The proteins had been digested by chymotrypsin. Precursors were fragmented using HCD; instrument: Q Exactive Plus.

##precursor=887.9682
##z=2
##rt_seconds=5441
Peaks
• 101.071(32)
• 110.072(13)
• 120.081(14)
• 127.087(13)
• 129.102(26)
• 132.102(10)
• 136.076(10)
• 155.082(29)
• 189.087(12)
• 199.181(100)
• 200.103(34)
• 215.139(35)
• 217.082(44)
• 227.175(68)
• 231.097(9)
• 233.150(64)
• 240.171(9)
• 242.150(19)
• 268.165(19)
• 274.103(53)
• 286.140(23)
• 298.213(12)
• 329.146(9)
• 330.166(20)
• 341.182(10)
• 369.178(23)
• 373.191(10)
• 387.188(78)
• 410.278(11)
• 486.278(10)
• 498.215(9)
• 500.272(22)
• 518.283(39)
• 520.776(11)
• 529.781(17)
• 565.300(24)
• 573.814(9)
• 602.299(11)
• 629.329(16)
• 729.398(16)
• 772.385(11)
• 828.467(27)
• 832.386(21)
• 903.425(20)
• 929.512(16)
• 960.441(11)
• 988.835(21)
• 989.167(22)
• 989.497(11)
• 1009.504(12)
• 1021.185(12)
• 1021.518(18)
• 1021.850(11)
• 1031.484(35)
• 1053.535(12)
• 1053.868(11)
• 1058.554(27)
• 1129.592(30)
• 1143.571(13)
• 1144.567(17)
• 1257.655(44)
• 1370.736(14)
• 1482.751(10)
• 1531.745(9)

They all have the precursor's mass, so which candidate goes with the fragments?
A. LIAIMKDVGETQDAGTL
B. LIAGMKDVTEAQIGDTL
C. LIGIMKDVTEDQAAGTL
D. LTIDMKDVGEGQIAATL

Chosen: B (LIAGMKDVTEAQIGDTL).

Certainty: 99%
Peak annotations: 199.18 (a2+), 387.19 (y4-H2O+), 227.18 (b2+), 233.15 (y2+), 274.10 (int GDT), 217.08 (int DT), 1257.66 (b12+), 518.28 (y5+), 215.14 (y2-H2O+), 200.10 (int AQ), 101.07 (Imm-Q), 1129.59 (b11+), 1058.55 (b10+), 828.47 (b8+), 565.30 (b11++), 286.14 (int IGD), 500.27 (y5-H2O+), 330.17 (y3-H2O+), 242.15 (int QI), 529.78 (b10++), 729.40 (b7+), 929.51 (b9+), 629.33 (b12++), 1370.74 (b13+), 189.09 (int DT-CO), 298.21 (b3+), 520.78 (b10-H2O++), 132.10 (y1+), 373.19 (int IAGM), 486.28 (b5+), 329.15 (int EAQ), 1531.75 (y15-NH3+), 231.10 (int TE)